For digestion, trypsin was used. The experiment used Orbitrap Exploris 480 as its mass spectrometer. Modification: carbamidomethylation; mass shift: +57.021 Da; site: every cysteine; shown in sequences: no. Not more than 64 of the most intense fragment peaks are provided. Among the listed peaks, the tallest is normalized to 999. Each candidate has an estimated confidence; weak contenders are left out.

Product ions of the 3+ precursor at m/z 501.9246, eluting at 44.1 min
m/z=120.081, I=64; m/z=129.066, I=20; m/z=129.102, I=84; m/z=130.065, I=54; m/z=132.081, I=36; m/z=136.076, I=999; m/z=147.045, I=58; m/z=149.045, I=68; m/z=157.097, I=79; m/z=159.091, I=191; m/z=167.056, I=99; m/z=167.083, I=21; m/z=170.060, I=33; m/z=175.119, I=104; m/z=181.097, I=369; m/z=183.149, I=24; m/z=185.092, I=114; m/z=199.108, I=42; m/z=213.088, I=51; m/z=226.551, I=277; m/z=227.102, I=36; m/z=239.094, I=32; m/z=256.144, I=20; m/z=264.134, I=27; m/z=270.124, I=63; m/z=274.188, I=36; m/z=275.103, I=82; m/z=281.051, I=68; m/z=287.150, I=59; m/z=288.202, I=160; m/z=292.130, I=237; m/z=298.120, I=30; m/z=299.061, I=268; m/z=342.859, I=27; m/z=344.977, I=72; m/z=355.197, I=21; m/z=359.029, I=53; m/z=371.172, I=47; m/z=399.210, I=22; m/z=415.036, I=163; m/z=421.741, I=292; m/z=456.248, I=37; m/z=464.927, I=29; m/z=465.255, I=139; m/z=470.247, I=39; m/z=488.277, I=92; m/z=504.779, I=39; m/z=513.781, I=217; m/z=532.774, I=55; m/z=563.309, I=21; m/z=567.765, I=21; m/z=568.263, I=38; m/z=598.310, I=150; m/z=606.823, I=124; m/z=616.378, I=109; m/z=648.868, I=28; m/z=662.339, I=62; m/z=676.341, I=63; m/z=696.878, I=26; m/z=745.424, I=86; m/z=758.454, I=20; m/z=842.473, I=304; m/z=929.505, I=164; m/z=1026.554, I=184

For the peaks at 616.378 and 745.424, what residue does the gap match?
A difference of 129.046 is observed; it matches glutamate (E), residue mass 129.043.

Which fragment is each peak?
175.119	y1
288.202	y2
488.277	y4
616.378	y5
745.424	y6
842.473	y7
421.741	y7 2+
929.505	y8
465.255	y8 2+
1026.554	y9
513.781	y9 2+
342.859	y9 3+
606.823	y10 2+
292.130	b2
456.248	y8-H2O 2+
504.779	y9-H2O 2+
598.310	y10-NH3 2+
662.339	y11-NH3 2+
275.103	b2-NH3
264.134	a2
157.097	internal PS-CO
167.083	internal PS-H2O
185.092	internal PS
199.108	internal PE-CO
227.102	internal PE
355.197	internal PEK
371.172	internal WPS
136.076	immonium Y
159.091	immonium W

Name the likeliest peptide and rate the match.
{"YQWPSPEKAEIR": "almost certain, 99%"}